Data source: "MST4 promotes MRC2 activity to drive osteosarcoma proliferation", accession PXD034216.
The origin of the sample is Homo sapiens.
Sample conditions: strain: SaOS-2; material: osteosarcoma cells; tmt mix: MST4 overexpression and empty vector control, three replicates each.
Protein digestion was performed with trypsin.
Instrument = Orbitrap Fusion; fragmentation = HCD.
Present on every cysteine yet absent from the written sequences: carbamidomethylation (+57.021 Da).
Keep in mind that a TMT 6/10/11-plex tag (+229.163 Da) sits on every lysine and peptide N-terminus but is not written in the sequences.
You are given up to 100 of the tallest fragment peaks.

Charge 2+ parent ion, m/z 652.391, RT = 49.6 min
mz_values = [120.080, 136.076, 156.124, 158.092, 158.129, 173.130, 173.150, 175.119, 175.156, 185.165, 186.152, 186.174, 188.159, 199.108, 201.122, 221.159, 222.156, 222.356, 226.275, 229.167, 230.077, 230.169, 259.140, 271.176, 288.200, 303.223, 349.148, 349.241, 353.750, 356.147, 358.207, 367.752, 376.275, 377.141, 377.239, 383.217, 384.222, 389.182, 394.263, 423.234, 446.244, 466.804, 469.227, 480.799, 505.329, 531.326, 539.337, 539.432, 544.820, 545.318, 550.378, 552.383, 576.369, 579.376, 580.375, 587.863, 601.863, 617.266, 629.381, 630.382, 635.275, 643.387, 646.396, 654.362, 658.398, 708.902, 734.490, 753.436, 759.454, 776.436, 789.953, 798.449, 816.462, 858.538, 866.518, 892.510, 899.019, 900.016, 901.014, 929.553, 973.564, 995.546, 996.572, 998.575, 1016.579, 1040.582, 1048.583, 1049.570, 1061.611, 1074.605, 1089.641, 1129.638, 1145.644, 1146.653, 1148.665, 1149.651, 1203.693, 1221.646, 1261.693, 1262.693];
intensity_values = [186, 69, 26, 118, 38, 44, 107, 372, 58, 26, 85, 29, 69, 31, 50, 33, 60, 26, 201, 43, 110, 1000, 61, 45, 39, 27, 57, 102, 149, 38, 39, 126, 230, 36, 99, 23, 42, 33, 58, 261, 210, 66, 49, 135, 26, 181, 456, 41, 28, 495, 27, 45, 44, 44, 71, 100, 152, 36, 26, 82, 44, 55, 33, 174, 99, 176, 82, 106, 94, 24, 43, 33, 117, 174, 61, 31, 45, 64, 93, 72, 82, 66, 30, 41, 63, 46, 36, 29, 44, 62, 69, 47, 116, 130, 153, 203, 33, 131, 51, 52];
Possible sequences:
1) TDVLTGLSIR - confident, 99%
PTMs: only the fixed ones | Chemical formula: C54[13C]4H103N14[15N]O18 | Intensity explained: 33% | Bonds covered: 9 of 9 | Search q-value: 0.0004 | Protein match: Sterile alpha motif domain-containing protein 1 (SAMD1, Q6SPF0) | Location: 499-508 | Organism: Homo sapiens | Measured neutral mass: 1302.767 Da | Order taken from the database: none
Ion assignments: 158.092 is y1-NH3 | 175.119 is y1 | 230.169 is whole tag | 271.176 is y2-NH3 | 288.200 is y2 | 303.223 is a1 | 358.207 is y3-NH3 | 446.244 is b2 | 545.318 is b3 | 643.387 is p-H2O++ | 646.396 is y6 | 658.398 is b4 | 759.454 is b5 | 798.449 is b6-H2O | 816.462 is b6 | 858.538 is y8 | 929.553 is b7 | 973.564 is y9 | 998.575 is b8-H2O | 1016.579 is b8